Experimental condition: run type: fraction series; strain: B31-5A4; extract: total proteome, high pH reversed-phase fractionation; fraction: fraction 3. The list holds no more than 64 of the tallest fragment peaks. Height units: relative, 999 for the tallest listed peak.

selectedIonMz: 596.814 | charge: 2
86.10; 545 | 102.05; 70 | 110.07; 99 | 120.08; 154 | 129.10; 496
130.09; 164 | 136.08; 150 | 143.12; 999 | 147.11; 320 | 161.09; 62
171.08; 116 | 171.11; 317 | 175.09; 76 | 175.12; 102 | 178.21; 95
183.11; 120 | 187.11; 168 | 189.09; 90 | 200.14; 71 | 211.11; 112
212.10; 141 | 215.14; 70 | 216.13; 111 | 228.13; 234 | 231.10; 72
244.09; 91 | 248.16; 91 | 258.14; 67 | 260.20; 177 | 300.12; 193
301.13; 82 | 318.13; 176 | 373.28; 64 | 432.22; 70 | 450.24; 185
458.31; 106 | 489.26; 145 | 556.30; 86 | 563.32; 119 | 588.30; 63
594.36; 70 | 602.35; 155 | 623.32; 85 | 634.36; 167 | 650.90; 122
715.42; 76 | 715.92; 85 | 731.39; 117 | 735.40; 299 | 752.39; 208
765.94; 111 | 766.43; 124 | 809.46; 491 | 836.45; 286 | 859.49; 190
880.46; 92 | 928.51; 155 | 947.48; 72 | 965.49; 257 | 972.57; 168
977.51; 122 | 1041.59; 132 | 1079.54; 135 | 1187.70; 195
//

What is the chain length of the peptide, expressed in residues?
Peptide length = 10 residues.

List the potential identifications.
  LNETTALW[Oxidation]TK [confident]

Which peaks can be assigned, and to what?
mz,ion
86.10,L/I immonium
102.05,E immonium
129.10,y1-H2O
130.09,y1-NH3
147.11,y1
200.14,a2
211.11,b2-NH3
228.13,b2
248.16,y2
432.22,y3-H2O
450.24,y3
563.32,y4
588.30,p-NH3^2
634.36,y5
735.40,y6
836.45,y7
947.48,y8-H2O
965.49,y8
1079.54,y9

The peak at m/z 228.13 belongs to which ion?
The ion b2 gives the peak at m/z 228.13; it corresponds to the first 2 residues (LN), charge 1+.

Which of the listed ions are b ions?
b2.

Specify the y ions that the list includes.
y1, y2, y3, y4, y5, y6, y7, y8 and y9.